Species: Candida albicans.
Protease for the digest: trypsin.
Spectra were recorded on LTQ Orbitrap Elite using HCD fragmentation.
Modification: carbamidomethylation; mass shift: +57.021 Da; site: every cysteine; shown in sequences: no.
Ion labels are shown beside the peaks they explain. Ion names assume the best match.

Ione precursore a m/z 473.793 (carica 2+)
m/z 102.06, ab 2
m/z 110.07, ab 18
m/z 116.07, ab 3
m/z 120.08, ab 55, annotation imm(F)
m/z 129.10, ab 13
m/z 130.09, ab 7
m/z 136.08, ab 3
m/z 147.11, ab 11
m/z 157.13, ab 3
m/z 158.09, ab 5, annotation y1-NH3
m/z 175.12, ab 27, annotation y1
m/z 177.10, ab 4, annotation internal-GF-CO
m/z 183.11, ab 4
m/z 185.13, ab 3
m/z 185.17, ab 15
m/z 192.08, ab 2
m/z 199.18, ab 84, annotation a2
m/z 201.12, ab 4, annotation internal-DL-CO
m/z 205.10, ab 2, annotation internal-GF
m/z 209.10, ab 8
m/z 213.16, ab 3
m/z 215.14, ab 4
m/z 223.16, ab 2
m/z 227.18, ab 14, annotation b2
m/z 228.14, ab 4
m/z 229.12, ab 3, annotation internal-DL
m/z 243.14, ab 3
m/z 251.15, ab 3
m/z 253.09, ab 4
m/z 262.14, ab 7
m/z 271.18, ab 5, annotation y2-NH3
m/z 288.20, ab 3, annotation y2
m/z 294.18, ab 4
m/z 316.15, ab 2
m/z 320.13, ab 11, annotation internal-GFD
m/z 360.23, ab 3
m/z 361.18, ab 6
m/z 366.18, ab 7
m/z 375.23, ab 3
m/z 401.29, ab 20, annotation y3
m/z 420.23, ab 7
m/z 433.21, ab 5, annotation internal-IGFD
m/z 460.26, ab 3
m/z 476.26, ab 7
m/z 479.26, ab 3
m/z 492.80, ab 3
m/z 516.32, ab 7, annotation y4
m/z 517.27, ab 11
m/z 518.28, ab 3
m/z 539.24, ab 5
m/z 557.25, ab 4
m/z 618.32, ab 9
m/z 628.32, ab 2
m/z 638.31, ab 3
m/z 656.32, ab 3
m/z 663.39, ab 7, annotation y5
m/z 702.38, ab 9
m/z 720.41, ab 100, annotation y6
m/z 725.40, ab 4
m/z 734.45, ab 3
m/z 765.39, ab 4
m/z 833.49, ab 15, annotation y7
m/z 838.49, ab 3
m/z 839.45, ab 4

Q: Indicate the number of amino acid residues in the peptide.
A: 8 amino acid residues.

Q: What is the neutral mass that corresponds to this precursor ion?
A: Taking the proton mass 1.00728 off the m/z and then multiplying by 2 gives 945.571 Da.

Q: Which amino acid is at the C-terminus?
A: It is arginine (R).

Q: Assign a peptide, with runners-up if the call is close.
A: LIGFDLLR (confidence 99%)

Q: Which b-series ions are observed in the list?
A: b2.

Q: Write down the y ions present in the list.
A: y1, y2, y3, y4, y5, y6 and y7.

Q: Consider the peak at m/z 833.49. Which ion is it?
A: Ion y7 is the peak at m/z 833.49: the last 7 residues (IGFDLLR), charge 1+.

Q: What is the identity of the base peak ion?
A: The peak at m/z 720.41 is y6: the last 6 residues (GFDLLR), charge 1+.